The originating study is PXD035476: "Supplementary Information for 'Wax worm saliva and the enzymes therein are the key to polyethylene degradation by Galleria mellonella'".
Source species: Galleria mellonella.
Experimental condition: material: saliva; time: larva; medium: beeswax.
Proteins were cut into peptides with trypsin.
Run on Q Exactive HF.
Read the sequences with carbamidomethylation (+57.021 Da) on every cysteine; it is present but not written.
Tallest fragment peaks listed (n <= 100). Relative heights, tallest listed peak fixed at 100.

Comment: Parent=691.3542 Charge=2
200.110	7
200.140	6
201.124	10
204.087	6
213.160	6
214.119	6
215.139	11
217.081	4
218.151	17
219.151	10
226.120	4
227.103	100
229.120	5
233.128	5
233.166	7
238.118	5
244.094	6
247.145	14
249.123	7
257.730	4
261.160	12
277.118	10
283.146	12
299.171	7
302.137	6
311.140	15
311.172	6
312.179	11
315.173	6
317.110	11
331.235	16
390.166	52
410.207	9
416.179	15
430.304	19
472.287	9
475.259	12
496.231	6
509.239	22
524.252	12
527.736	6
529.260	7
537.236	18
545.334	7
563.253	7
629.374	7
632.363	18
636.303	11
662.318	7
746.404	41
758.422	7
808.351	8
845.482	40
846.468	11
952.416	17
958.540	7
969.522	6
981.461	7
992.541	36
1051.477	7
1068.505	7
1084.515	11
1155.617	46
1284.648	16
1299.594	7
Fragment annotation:
y2 218.15
y3 331.24
y4 430.30
y5 545.33
y6 632.36
y7 746.40
y8 845.48
y9 992.54
y10 1155.62
y11 1284.65
b2 227.10
b3 390.17
b4 537.24
b5 636.30
b8 952.42
b9 1051.48
y2-H2O 200.14
y2-NH3 201.12
a4 509.24
int(VL) 213.16
int(VN) 214.12
int(FV-CO) 219.15
int(FV) 247.15
int(YF-CO) 283.15
int(SDV) 302.14
int(YF) 311.14
int(NSD) 317.11
int(YFV) 410.21
int(VNSD) 416.18
int(YFVN) 524.25
Best candidate: PEYFVNSDVLAK
Posterior probability: 99%
Modified residues: none
Monoisotopic mass: 1380.6925 Da
Intensity explained: 70%
Bonds covered: 10 of 11
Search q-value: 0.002
Precursor neutral mass: 1380.694 Da
Peptide ends: one end was not made by the enzyme
Order taken from the database: A11-K12